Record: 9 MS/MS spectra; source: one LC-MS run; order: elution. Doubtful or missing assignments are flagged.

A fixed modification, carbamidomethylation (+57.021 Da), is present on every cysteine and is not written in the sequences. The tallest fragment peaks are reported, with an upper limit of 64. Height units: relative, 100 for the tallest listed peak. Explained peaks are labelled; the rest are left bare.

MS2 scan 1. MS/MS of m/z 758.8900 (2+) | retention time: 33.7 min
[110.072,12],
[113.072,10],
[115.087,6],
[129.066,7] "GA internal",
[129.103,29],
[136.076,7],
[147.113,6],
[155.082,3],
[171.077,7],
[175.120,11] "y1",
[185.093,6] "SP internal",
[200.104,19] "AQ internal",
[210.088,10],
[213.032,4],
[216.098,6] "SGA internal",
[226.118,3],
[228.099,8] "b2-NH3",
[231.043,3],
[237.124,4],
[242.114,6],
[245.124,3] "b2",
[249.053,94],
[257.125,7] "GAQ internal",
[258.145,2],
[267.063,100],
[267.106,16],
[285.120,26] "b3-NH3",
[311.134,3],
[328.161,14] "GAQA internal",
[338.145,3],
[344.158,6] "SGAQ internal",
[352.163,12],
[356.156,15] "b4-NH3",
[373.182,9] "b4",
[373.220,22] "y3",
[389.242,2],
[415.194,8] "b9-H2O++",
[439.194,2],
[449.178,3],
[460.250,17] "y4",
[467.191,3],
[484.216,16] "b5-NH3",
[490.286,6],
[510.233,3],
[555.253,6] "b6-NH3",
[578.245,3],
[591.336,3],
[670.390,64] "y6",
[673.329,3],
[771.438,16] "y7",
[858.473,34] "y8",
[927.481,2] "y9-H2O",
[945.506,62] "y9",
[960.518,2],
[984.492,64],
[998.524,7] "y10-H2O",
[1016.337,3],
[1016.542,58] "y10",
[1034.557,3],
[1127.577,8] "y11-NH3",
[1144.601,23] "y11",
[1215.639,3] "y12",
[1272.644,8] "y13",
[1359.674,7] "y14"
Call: R[Deamidated]SGAQASSTPLSPTR
How sure: 99%
Lower-ranked matches: n/a

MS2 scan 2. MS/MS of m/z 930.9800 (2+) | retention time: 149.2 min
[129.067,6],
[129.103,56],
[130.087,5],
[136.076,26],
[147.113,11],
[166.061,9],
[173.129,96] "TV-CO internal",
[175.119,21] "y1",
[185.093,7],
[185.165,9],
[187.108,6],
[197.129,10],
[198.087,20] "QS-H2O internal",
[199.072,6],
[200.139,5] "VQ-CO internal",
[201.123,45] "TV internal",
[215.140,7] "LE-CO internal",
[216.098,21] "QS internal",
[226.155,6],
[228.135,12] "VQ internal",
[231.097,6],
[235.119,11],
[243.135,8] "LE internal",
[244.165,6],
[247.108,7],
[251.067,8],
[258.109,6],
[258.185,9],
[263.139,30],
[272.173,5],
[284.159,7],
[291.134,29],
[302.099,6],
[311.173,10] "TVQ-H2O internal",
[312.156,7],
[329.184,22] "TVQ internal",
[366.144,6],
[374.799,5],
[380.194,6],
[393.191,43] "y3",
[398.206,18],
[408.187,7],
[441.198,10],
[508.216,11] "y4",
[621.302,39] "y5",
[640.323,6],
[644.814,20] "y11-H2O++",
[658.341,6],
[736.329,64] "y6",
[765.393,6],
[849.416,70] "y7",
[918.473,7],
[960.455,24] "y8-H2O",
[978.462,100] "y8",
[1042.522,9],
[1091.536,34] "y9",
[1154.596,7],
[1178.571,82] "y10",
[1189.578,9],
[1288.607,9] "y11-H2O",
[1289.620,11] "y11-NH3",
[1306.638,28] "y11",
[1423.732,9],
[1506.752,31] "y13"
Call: [Acetyl]-RRTVQSLEIDLDSMR
How sure: 90%
Lower-ranked matches: n/a

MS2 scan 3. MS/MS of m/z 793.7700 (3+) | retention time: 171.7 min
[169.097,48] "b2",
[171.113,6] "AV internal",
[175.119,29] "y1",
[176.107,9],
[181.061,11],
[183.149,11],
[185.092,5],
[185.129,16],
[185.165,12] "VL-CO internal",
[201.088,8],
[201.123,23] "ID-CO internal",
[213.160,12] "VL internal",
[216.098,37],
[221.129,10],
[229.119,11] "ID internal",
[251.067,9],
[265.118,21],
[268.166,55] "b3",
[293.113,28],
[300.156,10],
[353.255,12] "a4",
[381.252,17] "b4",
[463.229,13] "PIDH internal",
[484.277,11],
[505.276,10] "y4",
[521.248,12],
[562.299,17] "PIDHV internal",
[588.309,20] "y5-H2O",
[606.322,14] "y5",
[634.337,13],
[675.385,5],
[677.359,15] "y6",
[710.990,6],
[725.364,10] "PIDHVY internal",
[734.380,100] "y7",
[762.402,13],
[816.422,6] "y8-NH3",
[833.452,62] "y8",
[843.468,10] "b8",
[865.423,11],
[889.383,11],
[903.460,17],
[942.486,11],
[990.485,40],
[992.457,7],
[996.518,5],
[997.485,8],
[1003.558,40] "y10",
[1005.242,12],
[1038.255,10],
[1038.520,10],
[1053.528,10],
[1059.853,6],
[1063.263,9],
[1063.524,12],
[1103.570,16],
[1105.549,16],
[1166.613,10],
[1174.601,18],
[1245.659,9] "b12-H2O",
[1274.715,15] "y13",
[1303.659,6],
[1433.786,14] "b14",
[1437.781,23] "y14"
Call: PAVLPIDHVYGTLGIVGATTTQR
How sure: 99%
Lower-ranked matches: n/a

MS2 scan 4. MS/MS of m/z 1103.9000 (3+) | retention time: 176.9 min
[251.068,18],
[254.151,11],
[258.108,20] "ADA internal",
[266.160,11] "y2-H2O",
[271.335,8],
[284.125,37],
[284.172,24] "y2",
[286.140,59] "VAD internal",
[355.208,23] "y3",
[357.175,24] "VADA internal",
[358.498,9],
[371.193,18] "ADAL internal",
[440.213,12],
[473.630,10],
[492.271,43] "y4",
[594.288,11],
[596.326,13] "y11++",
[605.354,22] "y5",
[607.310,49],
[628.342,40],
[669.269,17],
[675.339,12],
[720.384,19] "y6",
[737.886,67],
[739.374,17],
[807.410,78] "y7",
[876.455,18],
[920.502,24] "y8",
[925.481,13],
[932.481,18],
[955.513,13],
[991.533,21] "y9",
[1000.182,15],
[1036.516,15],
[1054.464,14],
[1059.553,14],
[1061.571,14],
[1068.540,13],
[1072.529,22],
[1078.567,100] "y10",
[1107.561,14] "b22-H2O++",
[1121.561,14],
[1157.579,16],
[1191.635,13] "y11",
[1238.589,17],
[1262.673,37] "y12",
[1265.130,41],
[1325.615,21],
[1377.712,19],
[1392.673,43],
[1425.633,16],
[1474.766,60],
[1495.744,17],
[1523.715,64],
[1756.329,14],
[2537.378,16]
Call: GKKVADALTNAVAHVDDMPNALSALSDLHAHK
How sure: 90%
Lower-ranked matches: n/a

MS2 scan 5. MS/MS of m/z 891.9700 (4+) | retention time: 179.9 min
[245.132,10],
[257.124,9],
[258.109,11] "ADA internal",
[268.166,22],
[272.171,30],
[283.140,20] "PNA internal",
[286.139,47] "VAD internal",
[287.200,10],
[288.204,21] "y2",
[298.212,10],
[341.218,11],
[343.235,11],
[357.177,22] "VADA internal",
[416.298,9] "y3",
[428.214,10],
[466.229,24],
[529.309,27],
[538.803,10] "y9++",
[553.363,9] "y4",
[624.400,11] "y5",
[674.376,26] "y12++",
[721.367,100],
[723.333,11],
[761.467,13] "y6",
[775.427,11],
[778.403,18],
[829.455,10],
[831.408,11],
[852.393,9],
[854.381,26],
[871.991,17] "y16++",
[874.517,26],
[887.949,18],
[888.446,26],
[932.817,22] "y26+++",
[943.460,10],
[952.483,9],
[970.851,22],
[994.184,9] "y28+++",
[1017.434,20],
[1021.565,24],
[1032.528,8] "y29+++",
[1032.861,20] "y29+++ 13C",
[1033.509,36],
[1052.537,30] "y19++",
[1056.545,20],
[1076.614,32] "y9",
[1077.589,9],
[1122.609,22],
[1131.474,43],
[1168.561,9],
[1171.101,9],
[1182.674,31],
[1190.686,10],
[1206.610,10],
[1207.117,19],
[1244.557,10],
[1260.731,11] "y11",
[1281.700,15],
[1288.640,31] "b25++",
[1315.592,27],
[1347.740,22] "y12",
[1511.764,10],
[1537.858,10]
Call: [Carbamyl]-KKVADALTNAVAHVDDMPNALSALSDLHAHKLR
How sure: 90%
Lower-ranked matches: n/a

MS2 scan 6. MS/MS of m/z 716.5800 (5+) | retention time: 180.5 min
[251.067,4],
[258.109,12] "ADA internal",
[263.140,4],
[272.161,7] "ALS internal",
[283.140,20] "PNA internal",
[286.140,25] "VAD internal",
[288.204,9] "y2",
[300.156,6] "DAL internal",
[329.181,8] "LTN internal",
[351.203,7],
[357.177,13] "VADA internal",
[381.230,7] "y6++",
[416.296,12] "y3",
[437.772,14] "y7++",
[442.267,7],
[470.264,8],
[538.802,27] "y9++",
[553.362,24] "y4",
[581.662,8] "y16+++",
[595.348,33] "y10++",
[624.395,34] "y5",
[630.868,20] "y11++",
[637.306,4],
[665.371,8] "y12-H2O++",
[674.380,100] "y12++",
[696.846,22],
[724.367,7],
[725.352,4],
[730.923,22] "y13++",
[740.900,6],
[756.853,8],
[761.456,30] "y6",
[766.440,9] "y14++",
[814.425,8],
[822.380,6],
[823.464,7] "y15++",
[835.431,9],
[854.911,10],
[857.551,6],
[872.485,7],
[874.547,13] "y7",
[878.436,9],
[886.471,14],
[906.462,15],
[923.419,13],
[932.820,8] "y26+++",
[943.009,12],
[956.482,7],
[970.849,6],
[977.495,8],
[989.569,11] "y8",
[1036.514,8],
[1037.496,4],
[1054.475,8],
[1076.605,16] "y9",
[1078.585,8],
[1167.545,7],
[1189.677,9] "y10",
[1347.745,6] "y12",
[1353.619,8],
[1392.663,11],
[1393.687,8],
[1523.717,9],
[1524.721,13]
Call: GKKVADALTNAVAHVDDMPNALSALSDLHAHKLR
How sure: 90%
Lower-ranked matches: n/a

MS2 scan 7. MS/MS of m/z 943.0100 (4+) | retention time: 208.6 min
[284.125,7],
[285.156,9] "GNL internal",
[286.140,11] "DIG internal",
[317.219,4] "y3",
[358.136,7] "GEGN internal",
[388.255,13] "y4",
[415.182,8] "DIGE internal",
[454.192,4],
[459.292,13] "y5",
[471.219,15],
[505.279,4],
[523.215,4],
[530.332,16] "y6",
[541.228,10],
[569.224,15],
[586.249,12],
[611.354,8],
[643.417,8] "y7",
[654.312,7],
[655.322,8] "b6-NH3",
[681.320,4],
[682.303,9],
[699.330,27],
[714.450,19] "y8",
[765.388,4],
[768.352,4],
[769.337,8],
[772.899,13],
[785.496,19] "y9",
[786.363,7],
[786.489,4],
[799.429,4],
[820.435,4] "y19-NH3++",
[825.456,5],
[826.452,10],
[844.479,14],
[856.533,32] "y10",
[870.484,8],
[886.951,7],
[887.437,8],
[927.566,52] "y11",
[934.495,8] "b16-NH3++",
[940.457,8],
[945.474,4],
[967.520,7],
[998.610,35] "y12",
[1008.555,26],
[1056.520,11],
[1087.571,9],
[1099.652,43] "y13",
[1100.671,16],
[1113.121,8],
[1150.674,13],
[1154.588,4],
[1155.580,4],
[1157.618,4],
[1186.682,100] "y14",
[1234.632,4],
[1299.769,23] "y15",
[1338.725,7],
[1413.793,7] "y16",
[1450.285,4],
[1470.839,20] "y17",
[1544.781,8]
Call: KEVVESEGERKTKVERDIGEGNLSTAAAAALAAAAVK
How sure: 90%
Lower-ranked matches: n/a

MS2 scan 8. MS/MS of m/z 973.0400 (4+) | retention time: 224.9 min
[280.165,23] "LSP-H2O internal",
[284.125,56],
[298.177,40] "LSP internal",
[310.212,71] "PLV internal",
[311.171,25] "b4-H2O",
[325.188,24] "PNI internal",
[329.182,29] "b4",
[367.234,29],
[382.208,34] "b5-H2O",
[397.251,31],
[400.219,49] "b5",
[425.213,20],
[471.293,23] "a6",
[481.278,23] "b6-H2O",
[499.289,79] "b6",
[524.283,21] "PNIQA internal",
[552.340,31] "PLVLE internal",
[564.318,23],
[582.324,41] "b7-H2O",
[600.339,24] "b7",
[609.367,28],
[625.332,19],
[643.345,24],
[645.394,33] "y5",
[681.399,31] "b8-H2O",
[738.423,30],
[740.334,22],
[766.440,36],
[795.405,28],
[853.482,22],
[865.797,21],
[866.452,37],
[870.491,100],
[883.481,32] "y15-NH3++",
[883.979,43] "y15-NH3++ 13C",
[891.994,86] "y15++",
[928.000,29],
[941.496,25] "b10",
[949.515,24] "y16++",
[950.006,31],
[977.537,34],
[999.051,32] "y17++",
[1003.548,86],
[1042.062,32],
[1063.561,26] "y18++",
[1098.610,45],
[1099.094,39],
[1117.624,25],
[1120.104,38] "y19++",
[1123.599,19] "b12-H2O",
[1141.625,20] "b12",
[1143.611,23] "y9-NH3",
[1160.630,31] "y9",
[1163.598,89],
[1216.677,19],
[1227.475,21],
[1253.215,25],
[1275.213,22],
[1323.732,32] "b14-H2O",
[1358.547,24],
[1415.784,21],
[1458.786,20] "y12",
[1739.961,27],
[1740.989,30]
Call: GGITAVTVNQSLLSPLVLEVDPNIQAVRTQ[Deamidated]EKEQIK
How sure: 45%
Lower-ranked matches: GGITAVTVNQSLLSPLVLEVDPNIQ[Deamidated]AVRTQEKEQIK (25%); GGITAVTVNQSLLSPLVLEVDPN[Deamidated]IQAVRTQEKEQIK (10%)
Too few site-determining ions to place the modification firmly.

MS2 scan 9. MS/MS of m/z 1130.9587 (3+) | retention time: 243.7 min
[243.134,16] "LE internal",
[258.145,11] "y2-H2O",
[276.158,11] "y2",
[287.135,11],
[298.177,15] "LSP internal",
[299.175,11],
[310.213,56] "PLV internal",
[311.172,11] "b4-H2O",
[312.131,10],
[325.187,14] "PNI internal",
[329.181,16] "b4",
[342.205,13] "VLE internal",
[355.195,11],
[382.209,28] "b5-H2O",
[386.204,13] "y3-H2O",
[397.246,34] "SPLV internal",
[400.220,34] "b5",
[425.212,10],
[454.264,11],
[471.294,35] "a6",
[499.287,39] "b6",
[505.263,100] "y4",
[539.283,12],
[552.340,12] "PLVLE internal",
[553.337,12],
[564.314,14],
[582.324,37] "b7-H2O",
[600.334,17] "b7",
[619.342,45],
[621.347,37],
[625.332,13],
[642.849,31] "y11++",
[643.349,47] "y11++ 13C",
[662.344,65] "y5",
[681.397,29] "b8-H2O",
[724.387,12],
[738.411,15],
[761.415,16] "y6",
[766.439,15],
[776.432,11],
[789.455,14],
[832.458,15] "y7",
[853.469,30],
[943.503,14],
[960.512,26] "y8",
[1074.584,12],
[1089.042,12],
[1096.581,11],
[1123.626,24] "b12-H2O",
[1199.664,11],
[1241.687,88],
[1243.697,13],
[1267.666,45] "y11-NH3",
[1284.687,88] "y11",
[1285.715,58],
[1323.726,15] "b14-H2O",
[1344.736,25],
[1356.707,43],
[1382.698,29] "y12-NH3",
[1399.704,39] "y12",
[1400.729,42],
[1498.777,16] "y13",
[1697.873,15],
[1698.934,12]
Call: GGITAVTVNQSLLSPLVLEVDPNIQAVR[Deamidated]TQEK
How sure: 80%
Lower-ranked matches: GGITAVTVNQSLLSPLVLEVDPNIQAVRTQ[Deamidated]EK (10%)
Too few site-determining ions to place the modification firmly.

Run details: Sample origin: Homo sapiens. Conditions of this sample: material: colon mucosa biopsy (sigmoid); clinical group: ulcerative colitis (non-inflamed tissue); method: nanoLC C18, Q Exactive Plus, positive DDA, label-free. Method used for fragmentation: HCD.